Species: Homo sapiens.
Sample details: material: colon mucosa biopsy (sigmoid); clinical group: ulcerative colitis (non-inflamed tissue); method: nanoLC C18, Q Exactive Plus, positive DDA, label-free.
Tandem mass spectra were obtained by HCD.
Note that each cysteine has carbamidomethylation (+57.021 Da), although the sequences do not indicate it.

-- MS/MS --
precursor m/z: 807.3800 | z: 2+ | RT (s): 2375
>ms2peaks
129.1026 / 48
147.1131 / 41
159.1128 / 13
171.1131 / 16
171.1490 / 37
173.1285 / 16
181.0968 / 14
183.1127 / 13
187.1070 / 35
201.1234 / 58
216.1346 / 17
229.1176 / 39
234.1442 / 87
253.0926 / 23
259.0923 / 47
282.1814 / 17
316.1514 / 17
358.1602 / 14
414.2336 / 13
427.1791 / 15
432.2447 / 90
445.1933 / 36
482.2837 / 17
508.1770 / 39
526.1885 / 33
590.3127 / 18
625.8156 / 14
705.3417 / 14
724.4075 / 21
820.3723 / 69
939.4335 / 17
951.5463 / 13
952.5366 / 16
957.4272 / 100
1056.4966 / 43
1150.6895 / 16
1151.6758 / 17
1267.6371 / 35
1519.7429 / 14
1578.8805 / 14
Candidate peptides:
1) ISVEEVHDDGTPTSK: probable
Theoretical neutral mass: 1612.7580 Da
Precursor mass error: -7.8 ppm
Share of listed intensity explained: 71%
Order taken from the database: I1-S2, V3-E5, G10-T11, P12-T13
Identified fragments: 129.10: y1-18, 147.11: y1, 159.11: int. SV-28, 173.13: a2, 183.11: b2-18, 187.11: int. SV, 201.12: b2, 216.13: y2-18, 229.12: int. VE, 234.14: y2, 253.09: int. HD, 259.09: int. EE, 282.18: b3-18, 316.15: int. SVE, 358.16: int. VEE, 414.23: y4-18, 432.24: y4, 445.19: int. SVEE, 590.31: y6, 705.34: y7, 820.37: y8, 957.43: y9, 1056.50: y10